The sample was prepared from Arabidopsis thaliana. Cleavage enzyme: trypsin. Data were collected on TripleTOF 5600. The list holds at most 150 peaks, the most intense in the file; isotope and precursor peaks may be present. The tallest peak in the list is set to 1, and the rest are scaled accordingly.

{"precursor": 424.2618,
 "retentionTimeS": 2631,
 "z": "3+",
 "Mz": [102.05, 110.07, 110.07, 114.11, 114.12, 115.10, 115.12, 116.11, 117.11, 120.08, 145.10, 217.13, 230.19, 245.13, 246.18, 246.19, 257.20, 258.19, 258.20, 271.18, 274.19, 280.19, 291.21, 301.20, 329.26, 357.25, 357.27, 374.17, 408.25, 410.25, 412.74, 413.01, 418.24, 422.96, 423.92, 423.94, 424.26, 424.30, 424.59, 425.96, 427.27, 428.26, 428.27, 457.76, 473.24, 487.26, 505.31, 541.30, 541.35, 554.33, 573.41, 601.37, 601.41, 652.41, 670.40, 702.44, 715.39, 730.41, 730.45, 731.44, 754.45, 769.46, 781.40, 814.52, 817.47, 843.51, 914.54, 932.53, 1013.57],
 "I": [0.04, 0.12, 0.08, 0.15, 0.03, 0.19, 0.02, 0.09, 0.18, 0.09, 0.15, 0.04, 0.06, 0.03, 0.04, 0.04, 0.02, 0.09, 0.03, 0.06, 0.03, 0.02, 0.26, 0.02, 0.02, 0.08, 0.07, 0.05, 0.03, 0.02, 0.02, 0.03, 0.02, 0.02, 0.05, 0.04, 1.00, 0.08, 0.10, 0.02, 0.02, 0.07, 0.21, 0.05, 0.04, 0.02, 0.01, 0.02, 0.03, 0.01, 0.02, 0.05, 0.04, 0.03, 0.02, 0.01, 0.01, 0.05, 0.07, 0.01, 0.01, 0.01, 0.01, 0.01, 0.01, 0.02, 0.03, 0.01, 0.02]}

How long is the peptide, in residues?
A total of 8 residues.

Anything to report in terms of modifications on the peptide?
Yes, report an iTRAQ 4-plex tag on the N-terminus and an iTRAQ 4-plex tag on K8.

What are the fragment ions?
y1 (291.21) | y2 (428.27) | y3 (541.35) | y3^2 (271.18) | y4 (670.40) | y5 (817.47) | y6 (914.54) | y6^2 (457.76) | y7 (1013.57) | b1 (258.19) | b4 (601.37) | b5 (730.41) | b6 (843.51) | y1-NH3 (274.19) | a2 (329.26) | precursor^3 (424.26) | internal-PFE (374.17) | imm. H (110.07) | imm. F (120.08) | reporter (114.11) | reporter (114.12) | reporter (115.10) | reporter (115.12) | reporter (116.11) | reporter (117.11) | precursor^3 13C (424.59)

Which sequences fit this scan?
(itraq4)-IVPFELHK(itraq4)
ID confidence: 99%
Other possibilities: none found